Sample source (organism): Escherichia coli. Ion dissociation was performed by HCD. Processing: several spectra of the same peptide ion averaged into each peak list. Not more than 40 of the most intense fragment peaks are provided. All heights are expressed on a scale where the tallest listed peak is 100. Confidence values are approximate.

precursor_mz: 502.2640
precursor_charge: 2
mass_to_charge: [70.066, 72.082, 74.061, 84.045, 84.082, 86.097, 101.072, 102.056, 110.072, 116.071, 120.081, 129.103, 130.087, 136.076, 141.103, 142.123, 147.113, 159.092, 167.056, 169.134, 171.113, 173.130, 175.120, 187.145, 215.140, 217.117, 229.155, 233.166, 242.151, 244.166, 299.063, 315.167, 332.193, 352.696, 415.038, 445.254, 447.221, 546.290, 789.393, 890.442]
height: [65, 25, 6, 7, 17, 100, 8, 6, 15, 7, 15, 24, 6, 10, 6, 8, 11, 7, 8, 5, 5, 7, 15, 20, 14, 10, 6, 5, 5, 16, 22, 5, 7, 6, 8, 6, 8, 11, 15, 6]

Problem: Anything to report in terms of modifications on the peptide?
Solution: No, none.

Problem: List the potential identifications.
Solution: LTGWVDQGK
P(correct): 0.99
Other candidates: none

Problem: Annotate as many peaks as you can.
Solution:
147.11,y1
332.19,y3
447.22,y4
546.29,y5
789.39,y7
890.44,y8
215.14,b2
129.10,y1-18
130.09,y1-17
315.17,y3-17
187.15,a2
244.17,a3
72.08,immonium V
74.06,immonium T
84.05,immonium Q-17
84.08,immonium K-17
86.10,immonium L/I
101.07,immonium Q
159.09,immonium W

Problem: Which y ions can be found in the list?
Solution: y1, y3, y4, y5, y7 and y8.

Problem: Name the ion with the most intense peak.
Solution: The peak at m/z 86.097 belongs to immonium L/I, i.e. the immonium ion of leucine or isoleucine.

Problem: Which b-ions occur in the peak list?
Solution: b2.